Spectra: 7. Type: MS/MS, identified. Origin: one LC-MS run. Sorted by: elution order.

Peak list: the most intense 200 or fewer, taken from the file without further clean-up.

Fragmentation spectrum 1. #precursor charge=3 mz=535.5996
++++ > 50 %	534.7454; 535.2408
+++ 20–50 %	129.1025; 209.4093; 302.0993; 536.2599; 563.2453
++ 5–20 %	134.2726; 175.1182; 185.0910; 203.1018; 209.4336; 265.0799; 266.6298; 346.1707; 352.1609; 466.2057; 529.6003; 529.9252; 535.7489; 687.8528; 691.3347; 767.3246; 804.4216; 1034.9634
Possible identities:
1. ETNDNKVIKDDASR: 90%
Precursor error: -2.0 ppm
Matched intensity: 29%
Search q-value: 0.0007
Interpreted peaks:
| m/z | ion |
|---|---|
| 563.2453 | y(5) |
| 302.0993 | internal-DDA |
| 687.8528 | y(12)^2+ |
| 529.9252 | p-17^3+ |
| 691.3347 | y(6) |
| 529.6003 | p-18^3+ |
| 804.4216 | y(7) |
| 203.1018 | a(2) |
| 175.1182 | y(1) |
| 346.1707 | y(6)^2+ |

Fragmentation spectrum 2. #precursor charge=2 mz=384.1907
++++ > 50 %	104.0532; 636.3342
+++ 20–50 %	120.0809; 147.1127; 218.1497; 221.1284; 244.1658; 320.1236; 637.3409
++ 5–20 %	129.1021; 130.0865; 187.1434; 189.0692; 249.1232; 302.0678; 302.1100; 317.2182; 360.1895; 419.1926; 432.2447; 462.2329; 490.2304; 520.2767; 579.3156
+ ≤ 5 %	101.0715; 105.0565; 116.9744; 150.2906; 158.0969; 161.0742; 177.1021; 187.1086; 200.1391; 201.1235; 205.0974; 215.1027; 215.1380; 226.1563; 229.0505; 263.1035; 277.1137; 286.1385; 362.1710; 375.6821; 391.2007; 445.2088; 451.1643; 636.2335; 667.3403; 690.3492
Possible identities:
1. MGFDVAK: 99%
Precursor error: -2.0 ppm
Matched intensity: 71%
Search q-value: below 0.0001
Interpreted peaks:
| m/z | ion |
|---|---|
| 636.3342 | y(6) |
| 104.0532 | Imm-M |
| 320.1236 | internal-GFD |
| 218.1497 | y(2) |
| 120.0809 | Imm-F |
| 637.3409 | y(6) isotope |
| 147.1127 | y(1) |
| 579.3156 | y(5) |
| 129.1021 | y(1)-18 |
| 317.2182 | y(3) |
| 419.1926 | internal-GFDV |
| 189.0692 | b(2) |
| 432.2447 | y(4) |
| 130.0865 | y(1)-17 |
| 161.0742 | a(2) |
| 187.1086 | internal-DV-28 |
| 451.1643 | b(4) |
| 362.1710 | internal-FDV |
| 200.1391 | y(2)-18 |
| 177.1021 | internal-GF-28 |
| 205.0974 | internal-GF |
| 263.1035 | internal-FD |
| 215.1027 | internal-DV |
| 286.1385 | internal-DVA |
| 375.6821 | p-17^2+ |
| 105.0565 | Imm-M isotope |
| 201.1235 | y(2)-17 |

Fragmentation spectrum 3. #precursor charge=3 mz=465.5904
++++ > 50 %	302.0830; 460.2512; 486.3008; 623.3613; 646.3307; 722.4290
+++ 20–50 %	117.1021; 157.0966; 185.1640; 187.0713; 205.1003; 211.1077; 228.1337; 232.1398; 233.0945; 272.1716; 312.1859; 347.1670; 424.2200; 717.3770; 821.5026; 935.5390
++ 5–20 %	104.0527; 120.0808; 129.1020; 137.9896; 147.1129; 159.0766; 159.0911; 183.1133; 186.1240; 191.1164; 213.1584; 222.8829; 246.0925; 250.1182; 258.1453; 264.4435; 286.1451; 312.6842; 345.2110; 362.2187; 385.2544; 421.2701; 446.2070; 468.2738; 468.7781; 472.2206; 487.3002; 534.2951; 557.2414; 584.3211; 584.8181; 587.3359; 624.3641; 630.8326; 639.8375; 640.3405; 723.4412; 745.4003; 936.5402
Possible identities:
1. VQTMNVVHTLPR: 99%
Precursor error: -0.5 ppm
Matched intensity: 42%
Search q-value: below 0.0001
Interpreted peaks:
| m/z | ion |
|---|---|
| 623.3613 | y(5) |
| 722.4290 | y(6) |
| 486.3008 | y(4) |
| 228.1337 | b(2) |
| 211.1077 | b(2)-17 |
| 272.1716 | y(2) |
| 935.5390 | y(8) |
| 821.5026 | y(7) |
| 312.1859 | y(5)^2+ |
| 624.3641 | y(5) isotope |
| 584.3211 | y(10)^2+ |
| 468.2738 | y(8)^2+ |
| 639.8375 | y(11)-17^2+ |
| 936.5402 | y(8) isotope |
| 385.2544 | y(3) |
| 584.8181 | y(10)^2+ isotope |
| 446.2070 | internal-TMNV |
| 487.3002 | y(4) isotope |
| 557.2414 | b(5)-17 |
| 640.3405 | y(11)-17^2+ isotope |
| 468.7781 | y(8)^2+ isotope |
| 312.6842 | y(5)^2+ isotope |
| 104.0527 | Imm-M |

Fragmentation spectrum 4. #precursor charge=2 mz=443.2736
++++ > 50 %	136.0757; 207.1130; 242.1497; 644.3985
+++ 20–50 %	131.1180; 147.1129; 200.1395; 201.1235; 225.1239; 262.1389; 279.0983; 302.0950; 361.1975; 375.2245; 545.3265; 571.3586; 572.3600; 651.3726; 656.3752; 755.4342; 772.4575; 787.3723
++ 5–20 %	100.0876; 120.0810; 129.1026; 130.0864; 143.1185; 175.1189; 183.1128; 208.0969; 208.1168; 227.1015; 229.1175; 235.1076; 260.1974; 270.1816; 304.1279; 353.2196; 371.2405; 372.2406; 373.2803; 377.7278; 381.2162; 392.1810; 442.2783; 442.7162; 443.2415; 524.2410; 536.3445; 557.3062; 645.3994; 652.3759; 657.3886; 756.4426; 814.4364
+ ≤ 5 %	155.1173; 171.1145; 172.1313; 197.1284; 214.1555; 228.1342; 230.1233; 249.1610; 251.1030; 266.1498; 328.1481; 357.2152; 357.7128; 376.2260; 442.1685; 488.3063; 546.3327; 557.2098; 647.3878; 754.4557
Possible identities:
1. IQVGILDK: 99%
Precursor error: -0.5 ppm
Matched intensity: 36%
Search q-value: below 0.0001
Interpreted peaks:
| m/z | ion |
|---|---|
| 644.3985 | y(6) |
| 242.1497 | b(2) |
| 545.3265 | y(5) |
| 755.4342 | y(7)-17 |
| 375.2245 | y(3) |
| 262.1389 | y(2) |
| 772.4575 | y(7) |
| 225.1239 | b(2)-17 |
| 147.1129 | y(1) |
| 645.3994 | y(6) isotope |
| 129.1026 | y(1)-18 |
| 270.1816 | internal-VGI |
| 377.7278 | y(7)-18^2+ |
| 130.0864 | y(1)-17 |
| 381.2162 | b(4)-17 |
| 756.4426 | y(7)-17 isotope |
| 488.3063 | y(4) |
| 376.2260 | y(3) isotope |
| 546.3327 | y(5) isotope |
| 214.1555 | a(2) |
| 357.2152 | y(3)-18 |

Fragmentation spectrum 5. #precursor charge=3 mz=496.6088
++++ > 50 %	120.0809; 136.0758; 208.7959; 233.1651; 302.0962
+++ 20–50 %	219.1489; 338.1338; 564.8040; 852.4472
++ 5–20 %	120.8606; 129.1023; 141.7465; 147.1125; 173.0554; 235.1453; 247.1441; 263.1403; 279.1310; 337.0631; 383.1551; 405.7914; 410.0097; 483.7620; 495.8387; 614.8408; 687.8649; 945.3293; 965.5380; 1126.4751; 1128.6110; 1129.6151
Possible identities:
1. IFVYLDKDLAYK: 90%
Precursor error: -1.7 ppm
Matched intensity: 56%
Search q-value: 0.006
Interpreted peaks:
| m/z | ion |
|---|---|
| 120.0809 | Imm-F |
| 233.1651 | a(2) |
| 136.0758 | Imm-Y |
| 219.1489 | internal-FV-28 |
| 564.8040 | y(9)^2+ |
| 852.4472 | y(7) |
| 247.1441 | internal-FV |
| 263.1403 | internal-VY |
| 965.5380 | y(8) |
| 1128.6110 | y(9) |
| 129.1023 | y(1)-18 |
| 235.1453 | internal-VY-28 |
| 1129.6151 | y(9) isotope |
| 147.1125 | y(1) |
| 687.8649 | y(11)^2+ |

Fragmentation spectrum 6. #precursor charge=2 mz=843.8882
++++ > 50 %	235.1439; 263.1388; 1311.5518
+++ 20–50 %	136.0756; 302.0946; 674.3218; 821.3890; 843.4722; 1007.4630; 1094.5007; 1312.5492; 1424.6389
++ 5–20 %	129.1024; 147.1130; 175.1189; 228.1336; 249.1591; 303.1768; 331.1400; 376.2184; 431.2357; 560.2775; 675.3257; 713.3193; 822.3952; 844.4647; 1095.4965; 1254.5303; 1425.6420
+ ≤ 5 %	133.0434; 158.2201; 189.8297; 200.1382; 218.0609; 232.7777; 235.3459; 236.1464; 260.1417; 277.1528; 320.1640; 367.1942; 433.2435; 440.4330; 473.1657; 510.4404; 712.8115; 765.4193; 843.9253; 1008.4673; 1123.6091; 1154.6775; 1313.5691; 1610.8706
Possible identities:
1. VYIGC(cam)SWFNEQQR: 99%
Precursor error: -0.1 ppm
Matched intensity: 79%
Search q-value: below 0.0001
Interpreted peaks:
| m/z | ion |
|---|---|
| 263.1388 | b(2) |
| 1311.5518 | y(10) |
| 235.1439 | a(2) |
| 821.3890 | y(6) |
| 136.0756 | Imm-Y |
| 1094.5007 | y(8) |
| 1312.5492 | y(10) isotope |
| 1007.4630 | y(7) |
| 1424.6389 | y(11) |
| 674.3218 | y(5) |
| 1254.5303 | y(9) |
| 431.2357 | y(3) |
| 560.2775 | y(4) |
| 175.1189 | y(1) |
| 249.1591 | internal-YI-28 |
| 1095.4965 | y(8) isotope |
| 303.1768 | y(2) |
| 1425.6420 | y(11) isotope |
| 376.2184 | b(3) |
| 822.3952 | y(6) isotope |
| 675.3257 | y(5) isotope |
| 331.1400 | internal-IGC(cam) |
| 1008.4673 | y(7) isotope |
| 236.1464 | a(2) isotope |
| 277.1528 | internal-YI |
| 133.0434 | Imm-C(cam) |
| 218.0609 | internal-GC(cam) |
| 433.2435 | b(4) |

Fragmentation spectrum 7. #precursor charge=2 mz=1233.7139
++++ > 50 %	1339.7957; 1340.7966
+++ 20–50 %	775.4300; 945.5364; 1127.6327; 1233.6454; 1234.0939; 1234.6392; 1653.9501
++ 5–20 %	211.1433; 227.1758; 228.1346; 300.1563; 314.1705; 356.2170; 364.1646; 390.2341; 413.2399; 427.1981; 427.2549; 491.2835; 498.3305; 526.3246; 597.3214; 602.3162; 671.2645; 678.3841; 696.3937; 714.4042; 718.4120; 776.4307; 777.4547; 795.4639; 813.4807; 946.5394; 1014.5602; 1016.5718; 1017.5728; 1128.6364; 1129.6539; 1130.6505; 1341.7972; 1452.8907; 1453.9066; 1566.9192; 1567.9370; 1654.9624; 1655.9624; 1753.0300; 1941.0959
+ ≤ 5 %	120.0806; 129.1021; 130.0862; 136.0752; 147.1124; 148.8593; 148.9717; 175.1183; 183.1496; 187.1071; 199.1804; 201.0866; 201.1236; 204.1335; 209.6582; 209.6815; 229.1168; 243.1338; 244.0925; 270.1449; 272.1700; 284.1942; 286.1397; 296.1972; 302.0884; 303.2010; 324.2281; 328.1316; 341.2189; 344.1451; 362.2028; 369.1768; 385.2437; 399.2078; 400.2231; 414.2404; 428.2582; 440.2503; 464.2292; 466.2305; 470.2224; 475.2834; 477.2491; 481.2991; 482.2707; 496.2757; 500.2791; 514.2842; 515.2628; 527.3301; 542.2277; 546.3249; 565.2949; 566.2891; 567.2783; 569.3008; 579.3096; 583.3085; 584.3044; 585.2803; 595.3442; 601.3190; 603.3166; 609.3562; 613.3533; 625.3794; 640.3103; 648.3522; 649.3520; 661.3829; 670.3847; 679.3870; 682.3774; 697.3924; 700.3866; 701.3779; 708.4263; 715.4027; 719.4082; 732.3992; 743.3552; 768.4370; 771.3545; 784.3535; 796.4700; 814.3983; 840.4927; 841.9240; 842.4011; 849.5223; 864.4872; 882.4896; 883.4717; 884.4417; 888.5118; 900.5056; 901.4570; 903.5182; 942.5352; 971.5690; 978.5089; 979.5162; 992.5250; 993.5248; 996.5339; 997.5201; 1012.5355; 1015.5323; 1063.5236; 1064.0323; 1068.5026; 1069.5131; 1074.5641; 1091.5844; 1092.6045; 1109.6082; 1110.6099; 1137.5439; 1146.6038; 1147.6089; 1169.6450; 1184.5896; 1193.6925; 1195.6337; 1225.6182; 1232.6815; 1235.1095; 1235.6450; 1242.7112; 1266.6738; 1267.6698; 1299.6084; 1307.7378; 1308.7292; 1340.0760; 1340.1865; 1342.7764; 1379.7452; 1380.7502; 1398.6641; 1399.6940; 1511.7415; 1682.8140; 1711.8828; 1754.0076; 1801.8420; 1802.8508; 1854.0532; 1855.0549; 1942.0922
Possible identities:
1. ILEAVSTVSNIPILAGIGGGLTSGVK: 99%
Precursor error: +1.1 ppm
Matched intensity: 62%
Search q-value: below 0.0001
Interpreted peaks:
| m/z | ion |
|---|---|
| 1339.7957 | y(15) |
| 1340.7966 | y(15) isotope |
| 1127.6327 | b(11) |
| 1653.9501 | y(18) |
| 945.5364 | y(11) |
| 775.4300 | y(9) |
| 1654.9624 | y(18) isotope |
| 526.3246 | b(5) |
| 1016.5718 | y(12) |
| 795.4639 | b(8)-18 |
| 427.2549 | b(4) |
| 696.3937 | b(7)-18 |
| 1129.6539 | y(13) |
| 413.2399 | internal-LEAV |
| 1128.6364 | b(11) isotope |
| 1341.7972 | y(15) 2nd isotope |
| 946.5394 | y(11) isotope |
| 228.1346 | internal-NI |
| 1452.8907 | y(16) |
| 314.1705 | internal-LEA |
| 227.1758 | b(2) |
| 356.2170 | b(3) |
| 813.4807 | b(8) |
| 1017.5728 | y(12) isotope |
| 718.4120 | y(8) |
| 1566.9192 | y(17) |
| 491.2835 | y(5) |
| 390.2341 | y(4) |
| 776.4307 | y(9) isotope |
| 1941.0959 | y(21) |
| 211.1433 | internal-IP |
| 714.4042 | b(7) |
| 1453.9066 | y(16) isotope |
| 1753.0300 | y(19) |
| 1655.9624 | y(18) 2nd isotope |
| 1130.6505 | y(13) isotope |
| 300.1563 | internal-EAV |
| 1014.5602 | b(10) |
| 498.3305 | a(5) |
| 796.4700 | b(8)-18 isotope |
| 996.5339 | b(10)-18 |
| 183.1496 | internal-IP-28 |
| 882.4896 | b(9)-18 |
| 1110.6099 | b(11)-17 |
| 1942.0922 | y(21) isotope |
| 888.5118 | y(10) |
| 147.1124 | y(1) |
| 1109.6082 | b(11)-18 |
| 997.5201 | b(10)-17 |
| 595.3442 | b(6)-18 |
| 199.1804 | a(2) |
| 324.2281 | internal-IPI |
| 697.3924 | b(7)-18 isotope |
| 661.3829 | y(7) |
| 613.3533 | b(6) |
| 129.1021 | y(1)-18 |
| 1855.0549 | y(20) isotope |
| 243.1338 | internal-LE |
| 1854.0532 | y(20) |
| 201.0866 | internal-EA |
| 428.2582 | b(4) isotope |
| 303.2010 | y(3) |
| 201.1236 | internal-TV |
| 900.5056 | b(9) |
| 527.3301 | b(5) isotope |
| 700.3866 | y(8)-18 |
| 414.2404 | internal-LEAV isotope |
| 715.4027 | b(7) isotope |
| 130.0862 | y(1)-17 |
| 187.1071 | internal-VS |
| 701.3779 | y(8)-17 |

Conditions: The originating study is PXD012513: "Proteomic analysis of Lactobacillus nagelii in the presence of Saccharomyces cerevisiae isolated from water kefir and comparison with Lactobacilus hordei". Label-free proteomics of water kefir lactic acid bacteria (Lactobacillus nagelii and Lactobacillus hordei) grown alone or in co-culture with Saccharomyces cerevisiae, to predict metabolic exchange between bacteria and yeast. Cultures were grown in water kefir medium for 10 h in triplicate; this dataset holds a single-culture L. hordei run. The sample: organism: Liquorilactobacillus hordei; strain: TMW 1.1822; material: whole culture cells; treatment: none (single culture); time: 10 hour; medium: water kefir medium. Proteins were proteolysed with trypsin. The mass spectrometer used was Q Exactive HF, with HCD as the fragmentation method.